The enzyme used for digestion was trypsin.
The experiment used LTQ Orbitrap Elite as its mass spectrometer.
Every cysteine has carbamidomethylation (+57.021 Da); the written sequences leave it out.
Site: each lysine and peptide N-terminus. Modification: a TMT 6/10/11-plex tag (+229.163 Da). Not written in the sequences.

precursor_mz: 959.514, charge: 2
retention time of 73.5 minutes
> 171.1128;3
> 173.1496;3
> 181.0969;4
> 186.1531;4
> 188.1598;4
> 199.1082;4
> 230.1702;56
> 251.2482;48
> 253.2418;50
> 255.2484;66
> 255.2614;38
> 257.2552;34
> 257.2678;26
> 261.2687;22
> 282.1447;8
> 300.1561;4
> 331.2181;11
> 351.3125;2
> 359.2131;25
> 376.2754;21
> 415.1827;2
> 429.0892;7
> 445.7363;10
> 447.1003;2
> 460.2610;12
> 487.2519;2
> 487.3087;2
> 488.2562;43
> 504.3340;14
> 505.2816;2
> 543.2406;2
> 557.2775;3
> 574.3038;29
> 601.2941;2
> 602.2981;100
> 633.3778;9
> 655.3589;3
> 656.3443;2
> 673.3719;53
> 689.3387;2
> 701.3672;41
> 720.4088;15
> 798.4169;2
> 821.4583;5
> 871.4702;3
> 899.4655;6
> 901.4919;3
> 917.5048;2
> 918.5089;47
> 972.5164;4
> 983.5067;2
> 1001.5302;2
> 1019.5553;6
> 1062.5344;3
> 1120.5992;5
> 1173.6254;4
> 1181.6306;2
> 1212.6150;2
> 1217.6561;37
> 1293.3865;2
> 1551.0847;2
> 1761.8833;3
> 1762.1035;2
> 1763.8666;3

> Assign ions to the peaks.
376.2754 (y1 +K), 504.3340 (y2 +Q), 633.3778 (y3 +E), 720.4088 (y4 +S), 821.4583 (y5 +T), 918.5089 (y6 +P), 1019.5553 (y7 +T), 1120.5992 (y8 +T), 1217.6561 (y9 +P), 359.2131 (b1 +E), 488.2562 (b2 +E), 602.2981 (b3 +N), 701.3672 (b4 +V), 798.4169 (b5 +P), 899.4655 (b6 +T), 487.3087 (y2-17), 331.2181 (a1), 460.2610 (a2), 574.3038 (a3), 673.3719 (a4), 871.4702 (a6), 171.1128 (internal-PT-28), 181.0969 (internal-PT-18), 199.1082 (internal-PT), 282.1447 (internal-PTT-18), 300.1561 (internal-PTT), 415.1827 (internal-PTSE), 543.2406 (internal-PTSEQ), 230.1702 (whole tag)

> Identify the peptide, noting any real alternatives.
EENVPTTPTSEQK, probability 99%

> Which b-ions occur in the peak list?
b1, b2, b3, b4, b5 and b6.